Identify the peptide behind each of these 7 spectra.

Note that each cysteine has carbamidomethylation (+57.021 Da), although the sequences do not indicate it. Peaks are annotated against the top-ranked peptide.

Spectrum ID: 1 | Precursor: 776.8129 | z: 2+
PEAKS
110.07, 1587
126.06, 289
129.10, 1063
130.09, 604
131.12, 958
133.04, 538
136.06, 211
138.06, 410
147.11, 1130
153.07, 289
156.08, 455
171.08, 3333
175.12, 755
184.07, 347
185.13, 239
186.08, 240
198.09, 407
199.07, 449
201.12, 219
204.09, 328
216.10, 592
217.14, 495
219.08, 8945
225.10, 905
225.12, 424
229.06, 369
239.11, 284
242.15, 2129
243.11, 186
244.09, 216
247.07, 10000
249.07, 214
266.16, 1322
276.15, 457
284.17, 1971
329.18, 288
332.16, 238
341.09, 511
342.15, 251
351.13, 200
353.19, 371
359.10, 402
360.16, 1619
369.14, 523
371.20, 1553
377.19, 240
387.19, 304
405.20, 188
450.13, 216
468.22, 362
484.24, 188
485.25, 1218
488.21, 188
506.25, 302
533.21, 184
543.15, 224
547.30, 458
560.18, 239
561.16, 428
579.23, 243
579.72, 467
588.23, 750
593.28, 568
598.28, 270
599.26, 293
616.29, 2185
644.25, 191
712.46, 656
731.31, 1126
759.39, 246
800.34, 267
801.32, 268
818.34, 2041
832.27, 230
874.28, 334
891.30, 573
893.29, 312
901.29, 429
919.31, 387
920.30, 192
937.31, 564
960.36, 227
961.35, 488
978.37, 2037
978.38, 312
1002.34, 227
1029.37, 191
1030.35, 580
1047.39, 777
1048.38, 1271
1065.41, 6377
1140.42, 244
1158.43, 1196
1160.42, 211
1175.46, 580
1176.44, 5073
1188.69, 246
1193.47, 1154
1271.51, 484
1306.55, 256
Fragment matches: [(147.11, "y1"), (284.17, "y2"), (371.20, "y3"), (485.25, "y4"), (616.29, "y5"), (731.31, "y6"), (818.34, "y7"), (978.37, "y8"), (1065.41, "y9"), (533.21, "y9++"), (1193.47, "y10"), (1306.55, "y11"), (247.07, "b2"), (360.16, "b3"), (129.10, "y1-H2O"), (130.09, "y1-NH3"), (266.16, "y2-H2O"), (353.19, "y3-H2O"), (468.22, "y4-NH3"), (598.28, "y5-H2O"), (599.26, "y5-NH3"), (800.34, "y7-H2O"), (801.32, "y7-NH3"), (961.35, "y8-NH3"), (1047.39, "y9-H2O"), (1048.38, "y9-NH3"), (1175.46, "y10-H2O"), (1176.44, "y10-NH3"), (588.23, "y10-H2O++"), (229.06, "b2-H2O"), (342.15, "b3-H2O"), (219.08, "a2"), (332.16, "a3"), (198.09, "internal QS-H2O"), (216.10, "internal QS"), (225.10, "internal SH"), (242.15, "internal IQ"), (329.18, "internal IQS"), (450.13, "internal SCSD"), (110.07, "imm. H"), (133.04, "imm. C(cam)")]
Putative IDs:
- DMIQSCSDMNSHK (high, 99%)
PTMs: only the fixed ones; Stretches of unproven order: D1-M2

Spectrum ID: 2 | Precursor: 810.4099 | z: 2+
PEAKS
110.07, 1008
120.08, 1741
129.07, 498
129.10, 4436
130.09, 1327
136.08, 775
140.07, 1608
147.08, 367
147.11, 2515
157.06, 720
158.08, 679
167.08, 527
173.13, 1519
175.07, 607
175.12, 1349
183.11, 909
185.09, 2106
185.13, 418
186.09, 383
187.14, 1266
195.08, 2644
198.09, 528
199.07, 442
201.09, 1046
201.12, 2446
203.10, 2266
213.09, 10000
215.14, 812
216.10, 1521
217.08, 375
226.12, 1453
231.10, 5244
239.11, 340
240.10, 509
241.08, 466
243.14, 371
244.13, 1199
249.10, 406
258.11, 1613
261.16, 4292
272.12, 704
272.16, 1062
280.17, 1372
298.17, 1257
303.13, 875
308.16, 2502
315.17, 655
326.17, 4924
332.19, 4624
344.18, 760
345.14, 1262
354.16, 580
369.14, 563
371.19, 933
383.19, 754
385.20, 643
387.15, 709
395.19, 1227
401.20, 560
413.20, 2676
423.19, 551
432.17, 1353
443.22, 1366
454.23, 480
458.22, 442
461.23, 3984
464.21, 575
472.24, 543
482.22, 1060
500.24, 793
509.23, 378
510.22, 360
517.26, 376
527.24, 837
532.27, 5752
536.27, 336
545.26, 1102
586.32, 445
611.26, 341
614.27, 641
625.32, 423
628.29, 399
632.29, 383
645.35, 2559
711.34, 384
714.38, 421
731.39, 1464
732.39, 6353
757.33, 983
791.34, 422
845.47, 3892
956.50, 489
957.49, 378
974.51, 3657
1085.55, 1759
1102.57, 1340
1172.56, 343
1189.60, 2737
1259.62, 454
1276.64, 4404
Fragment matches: [(147.11, "y1"), (261.16, "y2"), (332.19, "y3"), (461.23, "y4"), (532.27, "y5"), (645.35, "y6"), (732.39, "y7"), (845.47, "y8"), (974.51, "y9"), (1102.57, "y10"), (1189.60, "y11"), (1276.64, "y12"), (231.10, "b2"), (344.18, "b3"), (129.10, "y1-H2O"), (130.09, "y1-NH3"), (244.13, "y2-NH3"), (315.17, "y3-NH3"), (443.22, "y4-H2O"), (714.38, "y7-H2O"), (956.50, "y9-H2O"), (957.49, "y9-NH3"), (1085.55, "y10-NH3"), (1259.62, "y12-NH3"), (213.09, "b2-H2O"), (326.17, "b3-H2O"), (413.20, "b4-H2O"), (500.24, "b5-H2O"), (628.29, "b6-H2O"), (757.33, "b7-H2O"), (203.10, "a2"), (147.08, "internal SS-CO"), (157.06, "internal SS-H2O"), (173.13, "internal IS-CO"), (175.07, "internal SS"), (183.11, "internal IS-H2O"), (185.13, "internal LA"), (186.09, "internal AN"), (187.14, "internal TI-CO"), (198.09, "internal SQ-H2O"), (201.09, "internal AE"), (201.12, "internal IS"), (215.14, "internal TI"), (216.10, "internal SQ"), (240.10, "internal QE-H2O"), (243.14, "internal EL"), (258.11, "internal QE"), (272.12, "internal AEA"), (272.16, "internal SLA"), (303.13, "internal SSQ"), (345.14, "internal SQE"), (371.19, "internal QEL"), (401.20, "internal SLAE"), (432.17, "internal SSQE")]
Putative IDs:
- ETISSQELSLAEANK (high, 99%)
PTMs: none; Stretches of unproven order: E1-T2

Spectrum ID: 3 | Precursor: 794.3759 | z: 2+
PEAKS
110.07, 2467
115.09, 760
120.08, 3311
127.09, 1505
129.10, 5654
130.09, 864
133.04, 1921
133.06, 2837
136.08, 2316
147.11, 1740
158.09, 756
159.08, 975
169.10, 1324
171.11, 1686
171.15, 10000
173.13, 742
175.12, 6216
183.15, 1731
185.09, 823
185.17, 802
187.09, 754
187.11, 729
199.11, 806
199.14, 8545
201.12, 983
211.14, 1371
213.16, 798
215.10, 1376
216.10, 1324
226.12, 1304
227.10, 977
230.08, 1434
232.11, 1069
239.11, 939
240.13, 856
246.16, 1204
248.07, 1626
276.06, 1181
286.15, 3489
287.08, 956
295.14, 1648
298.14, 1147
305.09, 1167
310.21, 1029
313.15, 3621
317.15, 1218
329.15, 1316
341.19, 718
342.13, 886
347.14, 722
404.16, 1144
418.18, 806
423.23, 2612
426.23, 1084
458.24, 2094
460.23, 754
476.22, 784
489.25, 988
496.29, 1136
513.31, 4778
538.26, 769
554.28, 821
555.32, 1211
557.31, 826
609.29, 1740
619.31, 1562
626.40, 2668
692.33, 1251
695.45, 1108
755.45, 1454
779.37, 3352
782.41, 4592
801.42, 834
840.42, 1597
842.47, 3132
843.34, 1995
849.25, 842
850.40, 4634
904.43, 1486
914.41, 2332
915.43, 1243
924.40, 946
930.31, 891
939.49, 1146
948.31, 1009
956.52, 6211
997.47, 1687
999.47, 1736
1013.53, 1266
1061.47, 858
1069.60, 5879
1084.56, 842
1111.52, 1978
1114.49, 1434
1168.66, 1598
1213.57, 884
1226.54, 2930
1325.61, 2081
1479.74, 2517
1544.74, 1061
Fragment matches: [(175.12, "y1"), (423.23, "y3"), (538.26, "y4"), (914.41, "y8"), (1061.47, "y9"), (199.14, "b2"), (158.09, "y1-NH3"), (692.33, "y6-CH4SO"), (779.37, "y7-CH4SO"), (850.40, "y8-CH4SO"), (997.47, "y9-CH4SO"), (1111.52, "y10-CH4SO"), (1226.54, "y11-CH4SO"), (1325.61, "y12-CH4SO"), (171.15, "a2"), (120.08, "imm. F")]
Putative IDs:
- VVVDNFASAM[Oxidation]DFTR (fairly high, 90%)
PTMs: oxidation on M10; Stretches of unproven order: V3-N5, A7-M10, F12-T13

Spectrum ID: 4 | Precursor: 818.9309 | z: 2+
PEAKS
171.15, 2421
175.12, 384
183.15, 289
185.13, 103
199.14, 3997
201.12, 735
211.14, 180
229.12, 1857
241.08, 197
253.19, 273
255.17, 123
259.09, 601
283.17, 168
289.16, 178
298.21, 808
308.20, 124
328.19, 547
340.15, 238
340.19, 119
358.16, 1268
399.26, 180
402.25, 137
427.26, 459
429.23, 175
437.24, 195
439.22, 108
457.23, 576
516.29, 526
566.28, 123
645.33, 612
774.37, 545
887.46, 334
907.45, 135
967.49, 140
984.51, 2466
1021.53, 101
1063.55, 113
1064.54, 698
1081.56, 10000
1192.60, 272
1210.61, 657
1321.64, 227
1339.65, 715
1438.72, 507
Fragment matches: [(175.12, "y1"), (289.16, "y2"), (402.25, "y3"), (516.29, "y4"), (645.33, "y5"), (774.37, "y6"), (887.46, "y7"), (984.51, "y8"), (1081.56, "y9"), (1210.61, "y10"), (1339.65, "y11"), (1438.72, "y12"), (199.14, "b2"), (298.21, "b3"), (427.26, "b4"), (967.49, "y8-NH3"), (1063.55, "y9-H2O"), (1064.54, "y9-NH3"), (1192.60, "y10-H2O"), (1321.64, "y11-H2O"), (171.15, "a2"), (399.26, "a4"), (183.15, "internal PL-CO"), (201.12, "internal VE-CO"), (211.14, "internal PL"), (229.12, "internal VE"), (241.08, "internal EE-H2O"), (259.09, "internal EE"), (308.20, "internal PPL"), (328.19, "internal VVE"), (340.15, "internal VEE-H2O"), (340.19, "internal PLE"), (358.16, "internal VEE"), (437.24, "internal EPPL"), (457.23, "internal VVEE"), (566.28, "internal PPLEE")]
Putative IDs:
- VVVEEPPLEENLNR (high, 99%)
PTMs: none; Organism: Spodoptera frugiperda; Stretches of unproven order: none

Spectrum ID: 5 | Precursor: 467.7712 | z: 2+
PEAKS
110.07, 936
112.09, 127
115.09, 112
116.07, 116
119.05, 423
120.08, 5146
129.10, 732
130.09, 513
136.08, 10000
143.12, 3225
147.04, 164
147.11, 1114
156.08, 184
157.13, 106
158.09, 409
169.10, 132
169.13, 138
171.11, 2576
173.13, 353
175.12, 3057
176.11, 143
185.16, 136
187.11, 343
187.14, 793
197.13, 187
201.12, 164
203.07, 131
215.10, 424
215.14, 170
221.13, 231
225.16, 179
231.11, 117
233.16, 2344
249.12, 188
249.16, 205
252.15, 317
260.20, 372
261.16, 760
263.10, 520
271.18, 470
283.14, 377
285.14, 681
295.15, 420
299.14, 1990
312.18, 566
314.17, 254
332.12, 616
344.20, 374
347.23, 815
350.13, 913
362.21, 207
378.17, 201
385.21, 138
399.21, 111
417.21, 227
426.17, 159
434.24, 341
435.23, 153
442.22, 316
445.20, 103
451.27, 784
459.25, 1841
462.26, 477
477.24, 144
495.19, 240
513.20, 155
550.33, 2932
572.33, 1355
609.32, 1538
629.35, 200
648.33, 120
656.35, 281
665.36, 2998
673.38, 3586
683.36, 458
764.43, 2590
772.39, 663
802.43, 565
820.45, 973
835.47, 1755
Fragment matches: [(175.12, "y1"), (451.27, "y3"), (550.33, "y4"), (665.36, "y5"), (764.43, "y6"), (835.47, "y7"), (171.11, "b2"), (385.21, "b4"), (158.09, "y1-NH3"), (271.18, "y2-NH3"), (434.24, "y3-NH3"), (648.33, "y5-NH3"), (143.12, "a2"), (187.11, "internal VD-CO"), (215.10, "internal VD"), (314.17, "internal VDV"), (378.17, "internal DVY"), (112.09, "imm. R-NH3"), (136.08, "imm. Y")]
Putative IDs:
- VAVDVYLR (high, 99%)
PTMs: none; Stretches of unproven order: Y6-L7

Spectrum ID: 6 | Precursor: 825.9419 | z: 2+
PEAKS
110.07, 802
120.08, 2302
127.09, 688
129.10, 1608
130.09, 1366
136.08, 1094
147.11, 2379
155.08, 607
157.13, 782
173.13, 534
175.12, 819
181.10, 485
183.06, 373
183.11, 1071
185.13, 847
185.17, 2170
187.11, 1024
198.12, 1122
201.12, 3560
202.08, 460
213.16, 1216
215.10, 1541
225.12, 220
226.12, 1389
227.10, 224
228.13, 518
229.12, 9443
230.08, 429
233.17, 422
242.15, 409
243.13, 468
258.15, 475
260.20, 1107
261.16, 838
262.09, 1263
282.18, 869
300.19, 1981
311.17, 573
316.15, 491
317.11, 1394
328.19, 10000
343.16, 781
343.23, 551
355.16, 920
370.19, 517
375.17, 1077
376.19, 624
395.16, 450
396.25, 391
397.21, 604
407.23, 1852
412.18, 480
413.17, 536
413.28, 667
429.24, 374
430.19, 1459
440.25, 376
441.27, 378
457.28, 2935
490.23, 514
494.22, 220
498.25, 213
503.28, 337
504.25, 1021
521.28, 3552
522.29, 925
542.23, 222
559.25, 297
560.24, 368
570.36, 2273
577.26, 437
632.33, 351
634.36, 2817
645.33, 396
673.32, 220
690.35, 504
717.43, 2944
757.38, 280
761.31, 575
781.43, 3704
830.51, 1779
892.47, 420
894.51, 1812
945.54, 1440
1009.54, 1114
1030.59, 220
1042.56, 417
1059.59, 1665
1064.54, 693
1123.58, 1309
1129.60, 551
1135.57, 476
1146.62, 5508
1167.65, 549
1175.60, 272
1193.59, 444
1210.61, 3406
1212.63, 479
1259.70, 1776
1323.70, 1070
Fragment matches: [(147.11, "y1"), (260.20, "y2"), (407.23, "y3"), (521.28, "y4"), (634.36, "y5"), (781.43, "y6"), (894.51, "y7"), (1009.54, "y8"), (1123.58, "y9"), (1210.61, "y10"), (1323.70, "y11"), (229.12, "b2"), (328.19, "b3"), (441.27, "b4"), (129.10, "y1-H2O"), (130.09, "y1-NH3"), (343.23, "y3-CH4SO"), (457.28, "y4-CH4SO"), (504.25, "y4-NH3"), (570.36, "y5-CH4SO"), (717.43, "y6-CH4SO"), (830.51, "y7-CH4SO"), (945.54, "y8-CH4SO"), (1059.59, "y9-CH4SO"), (1146.62, "y10-CH4SO"), (1193.59, "y10-NH3"), (1259.70, "y11-CH4SO"), (201.12, "a2"), (300.19, "a3"), (413.28, "a4"), (185.17, "internal VL-CO"), (187.11, "internal DV-CO"), (202.08, "internal SN"), (213.16, "internal VL"), (215.10, "internal DV"), (228.13, "internal IN"), (230.08, "internal ND"), (233.17, "internal LF-CO"), (261.16, "internal LF"), (262.09, "internal NM[Oxidation]"), (317.11, "internal SND"), (343.16, "internal NDL"), (376.19, "internal DLF"), (430.19, "internal LSND"), (490.23, "internal NDLF"), (120.08, "imm. F")]
Putative IDs:
- LDVLSNDLFINM[Oxidation]LK (high, 99%)
PTMs: oxidation on M12; Stretches of unproven order: L1-D2

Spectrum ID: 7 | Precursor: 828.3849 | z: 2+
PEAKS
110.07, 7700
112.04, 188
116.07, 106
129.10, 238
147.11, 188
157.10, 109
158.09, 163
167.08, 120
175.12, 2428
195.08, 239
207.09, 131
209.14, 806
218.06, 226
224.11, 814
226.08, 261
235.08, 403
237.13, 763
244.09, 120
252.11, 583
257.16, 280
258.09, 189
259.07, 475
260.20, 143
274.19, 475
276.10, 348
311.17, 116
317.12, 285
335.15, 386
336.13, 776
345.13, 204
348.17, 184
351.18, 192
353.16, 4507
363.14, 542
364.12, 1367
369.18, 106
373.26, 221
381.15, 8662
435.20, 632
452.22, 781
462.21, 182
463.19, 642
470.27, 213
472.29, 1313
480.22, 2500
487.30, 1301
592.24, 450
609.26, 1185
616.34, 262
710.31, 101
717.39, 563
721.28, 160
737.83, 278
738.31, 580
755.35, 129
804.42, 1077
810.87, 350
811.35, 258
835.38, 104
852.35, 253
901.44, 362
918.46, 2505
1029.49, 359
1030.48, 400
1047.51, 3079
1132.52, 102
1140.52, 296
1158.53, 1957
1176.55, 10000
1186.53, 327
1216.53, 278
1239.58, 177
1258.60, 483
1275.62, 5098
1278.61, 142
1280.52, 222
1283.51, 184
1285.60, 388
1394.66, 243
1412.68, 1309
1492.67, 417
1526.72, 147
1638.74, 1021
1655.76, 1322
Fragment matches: [(175.12, "y1"), (274.19, "y2"), (373.26, "y3"), (487.30, "y4"), (616.34, "y5"), (717.39, "y6"), (804.42, "y7"), (918.46, "y8"), (1047.51, "y9"), (1176.55, "y10"), (1275.62, "y11"), (1412.68, "y12"), (1526.72, "y13"), (244.09, "b2"), (381.15, "b3"), (480.22, "b4"), (609.26, "b5"), (738.31, "b6"), (852.35, "b7"), (1283.51, "b11"), (158.09, "y1-NH3"), (257.16, "y2-NH3"), (470.27, "y4-NH3"), (901.44, "y8-NH3"), (1029.49, "y9-H2O"), (1030.48, "y9-NH3"), (1158.53, "y10-H2O"), (1258.60, "y11-NH3"), (1394.66, "y12-H2O"), (755.35, "y13-NH3++"), (226.08, "b2-H2O"), (363.14, "b3-H2O"), (364.12, "b3-NH3"), (462.21, "b4-H2O"), (463.19, "b4-NH3"), (592.24, "b5-NH3"), (721.28, "b6-NH3"), (353.16, "a3"), (452.22, "a4"), (710.31, "a6"), (1655.76, "parent"), (209.14, "internal HV-CO"), (224.11, "internal NH-CO"), (237.13, "internal HV"), (252.11, "internal NH"), (351.18, "internal NHV"), (110.07, "imm. H")]
Putative IDs:
- [Acetyl]-SNHVEENSTENVVR (high, 99%)
PTMs: acetylation on the N-terminus; Stretches of unproven order: none

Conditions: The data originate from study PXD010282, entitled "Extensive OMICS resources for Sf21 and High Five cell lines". Organisms in this study: Spodoptera frugiperda and Trichoplusia ni. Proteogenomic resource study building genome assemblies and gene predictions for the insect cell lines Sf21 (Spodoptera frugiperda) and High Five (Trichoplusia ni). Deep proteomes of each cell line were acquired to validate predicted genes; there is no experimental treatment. The digesting enzyme was trypsin. The peak lists were processed by MaxQuant, which moves fragments of known charge to their 1+ m/z.